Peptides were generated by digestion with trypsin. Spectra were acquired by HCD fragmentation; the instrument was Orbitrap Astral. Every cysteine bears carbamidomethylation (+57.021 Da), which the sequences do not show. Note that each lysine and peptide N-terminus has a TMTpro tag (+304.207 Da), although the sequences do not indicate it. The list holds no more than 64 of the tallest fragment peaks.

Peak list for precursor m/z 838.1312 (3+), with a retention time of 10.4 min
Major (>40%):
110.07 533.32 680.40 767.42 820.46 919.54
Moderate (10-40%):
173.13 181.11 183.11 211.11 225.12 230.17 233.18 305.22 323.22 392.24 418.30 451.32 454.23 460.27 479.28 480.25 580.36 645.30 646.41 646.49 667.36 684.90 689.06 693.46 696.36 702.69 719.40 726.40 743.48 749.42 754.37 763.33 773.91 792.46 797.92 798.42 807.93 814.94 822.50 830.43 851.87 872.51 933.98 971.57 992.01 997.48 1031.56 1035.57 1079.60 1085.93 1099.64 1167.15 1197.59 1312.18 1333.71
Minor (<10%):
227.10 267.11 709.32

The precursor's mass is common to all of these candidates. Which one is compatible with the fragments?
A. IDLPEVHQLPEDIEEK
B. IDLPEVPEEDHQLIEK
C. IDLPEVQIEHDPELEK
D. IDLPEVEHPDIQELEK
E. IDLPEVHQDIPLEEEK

The answer is IDLPEVQIEHDPELEK, option C. Matched b and y ion counts: 11 for A, 11 for B, 15 for C, 12 for D and 10 for E.

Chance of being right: 99%
Ion assignments: y5 919.54; immonium H 110.07; b2 533.32; b5 872.51; y1 451.32; b3 646.41; b6 971.57; b7 1099.64; tag ion 305.22; b1 418.30; y3 693.46; y5^2+ 460.27; y2 580.36; int PEVQ 454.23; y4 822.50; int PEVQIE 696.36; y13^2+ 933.98; b15^2+ 1031.56; b4 743.48